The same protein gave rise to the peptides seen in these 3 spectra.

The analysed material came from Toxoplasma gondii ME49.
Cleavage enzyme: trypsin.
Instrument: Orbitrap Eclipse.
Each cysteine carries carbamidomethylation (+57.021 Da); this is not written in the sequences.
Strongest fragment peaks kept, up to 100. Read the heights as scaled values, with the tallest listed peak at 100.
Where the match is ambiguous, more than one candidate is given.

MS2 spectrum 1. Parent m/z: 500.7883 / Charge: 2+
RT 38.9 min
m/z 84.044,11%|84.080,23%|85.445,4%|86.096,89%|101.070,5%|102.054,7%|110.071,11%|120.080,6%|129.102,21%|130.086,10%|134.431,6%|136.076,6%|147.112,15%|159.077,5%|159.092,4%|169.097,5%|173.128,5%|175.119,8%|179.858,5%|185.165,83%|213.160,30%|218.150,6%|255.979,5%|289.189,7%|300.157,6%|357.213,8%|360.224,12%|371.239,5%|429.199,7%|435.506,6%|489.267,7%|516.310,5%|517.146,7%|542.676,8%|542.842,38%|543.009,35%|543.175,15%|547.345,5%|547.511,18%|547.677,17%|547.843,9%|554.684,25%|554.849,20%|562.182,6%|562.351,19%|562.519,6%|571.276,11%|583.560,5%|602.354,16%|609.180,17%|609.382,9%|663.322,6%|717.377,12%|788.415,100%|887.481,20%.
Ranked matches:
1. IVADIEAAAK | 99%
Interpreted peaks: 788.415 -> y8, 86.096 -> imm L/I, 185.165 -> a2, 213.160 -> b2, 84.080 -> imm K-17, 129.102 -> y1-18, 887.481 -> y9, 602.354 -> y6, 147.112 -> y1, 717.377 -> y7, 360.224 -> y4, 84.044 -> imm E-18, 130.086 -> y1-17, 289.189 -> y3, 102.054 -> imm E, 429.199 -> int ADIE, 489.267 -> y5, 300.157 -> int ADI, 218.150 -> y2

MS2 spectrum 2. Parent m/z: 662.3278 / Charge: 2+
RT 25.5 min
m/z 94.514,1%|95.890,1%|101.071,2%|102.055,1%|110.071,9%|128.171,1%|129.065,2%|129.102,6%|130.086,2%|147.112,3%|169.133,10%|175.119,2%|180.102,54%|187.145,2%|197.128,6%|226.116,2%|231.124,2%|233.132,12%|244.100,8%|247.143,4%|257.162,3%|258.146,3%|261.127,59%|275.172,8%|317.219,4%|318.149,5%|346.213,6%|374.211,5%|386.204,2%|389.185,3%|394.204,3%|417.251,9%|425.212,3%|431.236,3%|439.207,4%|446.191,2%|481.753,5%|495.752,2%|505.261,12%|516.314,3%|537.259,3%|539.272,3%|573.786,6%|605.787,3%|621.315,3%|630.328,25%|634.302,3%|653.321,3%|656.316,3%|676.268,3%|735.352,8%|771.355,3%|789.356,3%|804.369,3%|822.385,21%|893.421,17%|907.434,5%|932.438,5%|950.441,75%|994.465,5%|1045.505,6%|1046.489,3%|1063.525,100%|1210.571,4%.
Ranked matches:
1. IM(ox)IGASTETEQK | 99%
Interpreted peaks: 1063.525 -> y10, 950.441 -> y9, 261.127 -> b2, 630.328 -> prec-64^2, 822.385 -> y7, 893.421 -> y8, 505.261 -> y4, 233.132 -> a2, 735.352 -> y6, 275.172 -> y2, 129.102 -> y1-18, 197.128 -> b2-64, 573.786 -> y11-64^2, 346.213 -> a3, 1045.505 -> y10-18, 932.438 -> y9-18, 318.149 -> int M(ox)IG, 374.211 -> b3, 1210.571 -> y11, 389.185 -> int M(ox)IGA, 147.112 -> y1, 258.146 -> y2-17, 653.321 -> prec-18^2, 634.302 -> y5, 605.787 -> y11^2, 431.236 -> b4, 257.162 -> y2-18, 804.369 -> y7-18, 129.065 -> int GA, 101.071 -> imm Q, 386.204 -> y3-18, 130.086 -> y1-17, 102.055 -> imm E

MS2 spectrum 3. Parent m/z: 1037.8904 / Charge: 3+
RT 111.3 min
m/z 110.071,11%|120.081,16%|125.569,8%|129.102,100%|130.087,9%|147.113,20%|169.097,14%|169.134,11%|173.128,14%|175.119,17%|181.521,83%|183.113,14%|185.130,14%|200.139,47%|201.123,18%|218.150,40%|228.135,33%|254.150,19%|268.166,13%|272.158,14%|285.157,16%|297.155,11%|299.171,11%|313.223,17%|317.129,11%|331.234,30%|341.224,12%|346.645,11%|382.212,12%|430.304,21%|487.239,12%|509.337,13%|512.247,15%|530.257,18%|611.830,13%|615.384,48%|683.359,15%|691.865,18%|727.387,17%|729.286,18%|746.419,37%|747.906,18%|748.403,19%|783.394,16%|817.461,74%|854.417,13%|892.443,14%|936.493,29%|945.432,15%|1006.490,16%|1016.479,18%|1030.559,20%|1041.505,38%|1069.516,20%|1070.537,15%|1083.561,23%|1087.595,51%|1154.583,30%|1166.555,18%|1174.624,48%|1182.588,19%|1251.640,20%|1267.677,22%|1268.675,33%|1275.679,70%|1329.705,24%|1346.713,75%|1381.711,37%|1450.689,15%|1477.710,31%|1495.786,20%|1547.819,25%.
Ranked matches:
1. LAKPVDGMNDLLNIATVATSGNVAMGQVIAK | 99%
Interpreted peaks: 129.102 -> y1-18, 1346.713 -> y14, 817.461 -> y8, 1275.679 -> y13, 1087.595 -> y11, 1174.624 -> y12, 615.384 -> y6, 200.139 -> y2-18, 218.150 -> y2, 1041.505 -> b10, 746.419 -> y7, 1381.711 -> b13, 228.135 -> int LN, 1268.675 -> b12+i, 331.234 -> y3, 1154.583 -> b11, 1547.819 -> b15-18, 1329.705 -> y14-17, 1267.677 -> b12, 430.304 -> y4, 1030.559 -> y10, 147.113 -> y1, 254.150 -> int ATV-18, 748.403 -> b14^2+i, 201.123 -> y2-17, 747.906 -> b14^2, 313.223 -> b3, 285.157 -> int NVA, 512.247 -> b10-18^2, 185.130 -> b2, 272.158 -> int ATV, 509.337 -> b5, 317.129 -> int MGQ, 299.171 -> int NIA, 130.087 -> y1-17

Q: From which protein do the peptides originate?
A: Chaperonin cpn60, putative (TGME49_240600, A0A125YM67).

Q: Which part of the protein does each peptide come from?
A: LAKPVDGMNDLLNIATVATSGNVAMGQVIAK (227-257), IMIGASTETEQK (472-483), IVADIEAAAK (524-533).

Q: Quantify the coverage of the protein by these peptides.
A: 8% (53 of 667 residues).